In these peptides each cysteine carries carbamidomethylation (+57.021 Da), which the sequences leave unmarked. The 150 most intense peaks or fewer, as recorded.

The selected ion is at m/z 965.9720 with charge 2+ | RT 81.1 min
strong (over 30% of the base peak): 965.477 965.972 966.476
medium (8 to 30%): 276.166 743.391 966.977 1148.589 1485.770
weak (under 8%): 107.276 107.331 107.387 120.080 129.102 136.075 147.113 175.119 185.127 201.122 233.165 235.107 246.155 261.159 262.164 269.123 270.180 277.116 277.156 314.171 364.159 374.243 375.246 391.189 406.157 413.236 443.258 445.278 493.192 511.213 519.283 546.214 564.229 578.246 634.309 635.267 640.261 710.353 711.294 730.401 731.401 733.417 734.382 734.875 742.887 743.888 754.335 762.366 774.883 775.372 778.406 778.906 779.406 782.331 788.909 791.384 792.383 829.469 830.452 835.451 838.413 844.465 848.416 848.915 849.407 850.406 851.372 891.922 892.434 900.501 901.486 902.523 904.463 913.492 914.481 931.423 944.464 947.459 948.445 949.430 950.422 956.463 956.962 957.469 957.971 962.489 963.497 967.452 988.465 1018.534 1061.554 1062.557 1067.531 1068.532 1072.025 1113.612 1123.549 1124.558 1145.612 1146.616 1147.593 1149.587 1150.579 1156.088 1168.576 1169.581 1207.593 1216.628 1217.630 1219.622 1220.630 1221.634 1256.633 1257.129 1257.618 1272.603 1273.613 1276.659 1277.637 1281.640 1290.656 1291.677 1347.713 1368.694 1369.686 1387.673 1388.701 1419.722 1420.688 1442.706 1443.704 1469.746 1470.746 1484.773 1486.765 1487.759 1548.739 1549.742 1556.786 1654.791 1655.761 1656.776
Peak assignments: y1 175.12 | y2 276.17 | y7 791.38 | y8 904.46 | y9 1067.53 | y10 1168.58 | y12 1368.69 | y13 1469.75 | imm Y 136.08 | y7 isotope 792.38 | y9 isotope 1068.53 | y10 isotope 1169.58 | y12 isotope 1369.69 | y13 isotope 1470.75
Peptide matches:
1. TTTSATSLTYLGNVMNTR: 0.90
PTMs: none; Elemental formula: C80H135N23O30S; Error: -8.9 ppm; Share of listed intensity explained: 8%; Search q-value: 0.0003; Measured neutral mass: 1929.929 Da; Order not shown by the fragments: T1-A5, S7-L8, G12-N16
Probable second peptide in the scan: FSFEEAASVLSQDKDTR (2+), giving b2 235.11 | b5 640.26 | b6 711.29 | b7 782.33 | y7 849.41 | y8 962.49 | y9 1061.55 | y10 1148.59 | y11 1219.62 | y12 1290.66 | y14 1548.74

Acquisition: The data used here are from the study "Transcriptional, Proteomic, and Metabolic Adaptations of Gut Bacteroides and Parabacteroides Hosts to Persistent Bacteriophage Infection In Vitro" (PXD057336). The peptides come from proteins digested with trypsin. How were the spectra acquired? On Orbitrap Exploris 480, using HCD.